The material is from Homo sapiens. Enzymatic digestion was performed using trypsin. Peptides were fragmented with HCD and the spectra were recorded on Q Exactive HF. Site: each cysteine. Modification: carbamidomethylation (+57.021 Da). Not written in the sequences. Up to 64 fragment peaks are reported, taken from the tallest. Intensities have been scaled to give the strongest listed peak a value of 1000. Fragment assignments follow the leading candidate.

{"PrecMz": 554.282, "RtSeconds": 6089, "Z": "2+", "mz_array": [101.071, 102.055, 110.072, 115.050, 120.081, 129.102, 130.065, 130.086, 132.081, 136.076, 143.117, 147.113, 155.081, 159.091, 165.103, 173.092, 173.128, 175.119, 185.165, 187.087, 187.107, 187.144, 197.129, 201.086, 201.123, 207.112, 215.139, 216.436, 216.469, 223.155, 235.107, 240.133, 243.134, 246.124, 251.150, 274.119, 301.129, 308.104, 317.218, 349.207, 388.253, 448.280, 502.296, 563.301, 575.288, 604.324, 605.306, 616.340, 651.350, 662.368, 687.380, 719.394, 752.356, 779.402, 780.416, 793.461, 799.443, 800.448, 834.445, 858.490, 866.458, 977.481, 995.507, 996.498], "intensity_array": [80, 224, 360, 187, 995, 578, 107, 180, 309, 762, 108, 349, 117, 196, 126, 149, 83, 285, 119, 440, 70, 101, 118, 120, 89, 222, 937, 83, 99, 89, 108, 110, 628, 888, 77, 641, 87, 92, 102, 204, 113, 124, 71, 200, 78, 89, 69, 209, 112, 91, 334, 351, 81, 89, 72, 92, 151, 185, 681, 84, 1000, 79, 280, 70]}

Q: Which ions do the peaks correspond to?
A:
* 147.113 = y1+
* 317.218 = y3+
* 388.253 = y4+
* 502.296 = y5+
* 616.340 = y6+
* 687.380 = y7+
* 834.445 = y8+
* 274.119 = b2+
* 129.102 = y1-H2O+
* 130.086 = y1-NH3+
* 246.124 = a2+
* 120.081 = imm. F
* 159.091 = imm. W

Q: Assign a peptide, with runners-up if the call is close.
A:
  SWFANNAGLK (99%)
Further peaks fit a co-eluting peptide: IEFGVDVTTK, charge 2, m/z 554.80; its peaks: b2+ 243.134, y3+ 349.207, y5+ 563.301, y6+ 662.368, y7+ 719.394, y8+ 866.458, y9+ 995.507